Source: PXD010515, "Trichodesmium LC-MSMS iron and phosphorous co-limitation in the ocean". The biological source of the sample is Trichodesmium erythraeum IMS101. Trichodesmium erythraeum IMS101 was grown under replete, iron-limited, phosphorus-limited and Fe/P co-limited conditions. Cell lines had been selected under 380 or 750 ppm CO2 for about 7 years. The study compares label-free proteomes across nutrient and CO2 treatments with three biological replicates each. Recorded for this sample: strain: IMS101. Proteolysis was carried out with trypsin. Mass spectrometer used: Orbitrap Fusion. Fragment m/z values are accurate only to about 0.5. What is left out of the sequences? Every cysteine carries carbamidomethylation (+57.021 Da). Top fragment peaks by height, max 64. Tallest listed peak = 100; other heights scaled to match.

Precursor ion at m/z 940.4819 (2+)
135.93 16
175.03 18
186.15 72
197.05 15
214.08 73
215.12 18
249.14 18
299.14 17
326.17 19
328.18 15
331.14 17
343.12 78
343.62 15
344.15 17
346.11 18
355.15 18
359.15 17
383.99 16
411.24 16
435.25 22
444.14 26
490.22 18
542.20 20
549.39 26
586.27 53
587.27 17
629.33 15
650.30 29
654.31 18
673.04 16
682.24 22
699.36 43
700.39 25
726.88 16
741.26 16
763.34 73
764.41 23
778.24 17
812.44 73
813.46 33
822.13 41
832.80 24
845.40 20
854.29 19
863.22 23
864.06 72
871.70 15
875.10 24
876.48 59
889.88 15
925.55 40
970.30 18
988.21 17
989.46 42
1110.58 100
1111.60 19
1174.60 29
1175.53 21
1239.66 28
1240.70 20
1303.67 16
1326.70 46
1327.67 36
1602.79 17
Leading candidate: NVEFSEGQIILTNM[+15.9949]LR [near certain, 99%]
Formula: C81H134N22O27S | Precursor error: -0.9 ppm | Share of listed intensity explained: 33% | Cleavages seen: 11 of 15 | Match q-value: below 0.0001 | Protein's organism: Trichodesmium erythraeum
What each peak is:
135.93 16 n/a
175.03 18 y1
186.15 72 a2
197.05 15 b2-NH3
214.08 73 b2
215.12 18 n/a
249.14 18 n/a
299.14 17 n/a
326.17 19 b3-NH3
328.18 15 n/a
331.14 17 n/a
343.12 78 b3
343.62 15 n/a
344.15 17 n/a
346.11 18 n/a
355.15 18 n/a
359.15 17 n/a
383.99 16 n/a
411.24 16 n/a
435.25 22 y3
444.14 26 n/a
490.22 18 b4
542.20 20 n/a
549.39 26 y4
586.27 53 n/a
587.27 17 n/a
629.33 15 n/a
650.30 29 y5
654.31 18 n/a
673.04 16 n/a
682.24 22 n/a
699.36 43 n/a
700.39 25 n/a
726.88 16 n/a
741.26 16 n/a
763.34 73 y6 or b7
764.41 23 n/a
778.24 17 n/a
812.44 73 n/a
813.46 33 n/a
822.13 41 n/a
832.80 24 n/a
845.40 20 n/a
854.29 19 n/a
863.22 23 n/a
864.06 72 n/a
871.70 15 n/a
875.10 24 n/a
876.48 59 y7
889.88 15 n/a
925.55 40 n/a
970.30 18 n/a
988.21 17 n/a
989.46 42 y8
1110.58 100 n/a
1111.60 19 n/a
1174.60 29 y10
1175.53 21 y10 iso1
1239.66 28 n/a
1240.70 20 n/a
1303.67 16 y11
1326.70 46 n/a
1327.67 36 n/a
1602.79 17 n/a